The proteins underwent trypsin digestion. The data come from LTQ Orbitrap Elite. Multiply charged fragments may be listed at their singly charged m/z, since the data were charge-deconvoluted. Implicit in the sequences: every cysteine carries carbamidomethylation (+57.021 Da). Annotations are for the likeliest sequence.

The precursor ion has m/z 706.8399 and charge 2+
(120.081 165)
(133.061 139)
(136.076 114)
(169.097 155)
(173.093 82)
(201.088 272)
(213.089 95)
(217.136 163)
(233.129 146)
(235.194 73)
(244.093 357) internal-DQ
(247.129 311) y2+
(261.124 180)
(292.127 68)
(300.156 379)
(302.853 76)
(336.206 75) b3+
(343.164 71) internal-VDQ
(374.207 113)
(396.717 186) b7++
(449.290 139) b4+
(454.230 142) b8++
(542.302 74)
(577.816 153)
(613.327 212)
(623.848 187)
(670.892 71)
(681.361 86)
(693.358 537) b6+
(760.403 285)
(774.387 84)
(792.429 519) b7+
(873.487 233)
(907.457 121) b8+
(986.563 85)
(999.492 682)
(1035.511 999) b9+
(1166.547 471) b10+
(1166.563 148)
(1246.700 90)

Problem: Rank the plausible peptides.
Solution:
1) HVVLDEVDQMLD, 0.99

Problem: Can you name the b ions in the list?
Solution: b3, b4, b6, b7, b8, b9 and b10.

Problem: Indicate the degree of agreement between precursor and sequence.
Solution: The calculated m/z comes out at 706.8399, for an error of -0.1 ppm.

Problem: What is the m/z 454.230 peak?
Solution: m/z 454.230 corresponds to b8++, i.e. the first 8 residues (HVVLDEVD), charge 2+.